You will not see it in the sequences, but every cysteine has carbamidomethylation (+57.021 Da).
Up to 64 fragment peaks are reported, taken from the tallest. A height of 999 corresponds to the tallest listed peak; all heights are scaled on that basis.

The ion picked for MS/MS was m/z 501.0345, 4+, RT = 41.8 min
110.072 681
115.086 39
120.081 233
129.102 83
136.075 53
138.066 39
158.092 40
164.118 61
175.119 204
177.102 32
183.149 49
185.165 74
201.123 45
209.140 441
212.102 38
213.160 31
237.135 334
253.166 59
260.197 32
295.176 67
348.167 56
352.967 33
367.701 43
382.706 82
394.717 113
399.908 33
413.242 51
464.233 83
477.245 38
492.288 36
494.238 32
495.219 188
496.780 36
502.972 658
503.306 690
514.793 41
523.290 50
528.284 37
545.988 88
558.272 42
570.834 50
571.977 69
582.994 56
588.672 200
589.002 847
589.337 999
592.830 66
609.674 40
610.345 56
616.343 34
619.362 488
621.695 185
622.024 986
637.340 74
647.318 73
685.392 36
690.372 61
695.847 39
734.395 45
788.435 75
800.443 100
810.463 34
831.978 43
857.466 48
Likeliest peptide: HVQ(deam)ELRPIARPNPGFLR
Chance of being right: 99%
PTMs: deamidation on Q3; Molecular formula: C90H145N29O23; Calculated mass: 2000.1068 Da; Precursor error: +1.0 ppm; Backbone bonds with an ion: 12 of 16; Source protein: Protein phosphatase Slingshot homolog 3 (SSH3, Q8TE77); Residues: 442-458; Measured neutral mass: 2000.109 Da
Assigned peaks: 175.119 y1, 492.288 y4, 589.337 y5, 295.176 y5^2, 800.443 y7, 570.834 y10^2, 619.362 y11^2, 413.242 y11^3, 502.972 y13^3, 545.988 y14^3, 589.002 y15^3, 622.024 y16^3, 237.135 b2, 495.219 b4, 382.706 b6^2, 523.290 b9^2, 857.466 b15^2, 571.977 b15^3, 609.674 b16^3, 158.092 y1-NH3, 348.167 b3-H2O, 592.830 b10-NH3^2, 209.140 a2, 496.780 prec-NH3^4, 212.102 PN internal, 110.072 H immonium, 120.081 F immonium, 503.306 y13^3 iso1

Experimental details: The sample comes from Homo sapiens. Protein cleavage by trypsin. Precursor fragmentation: HCD.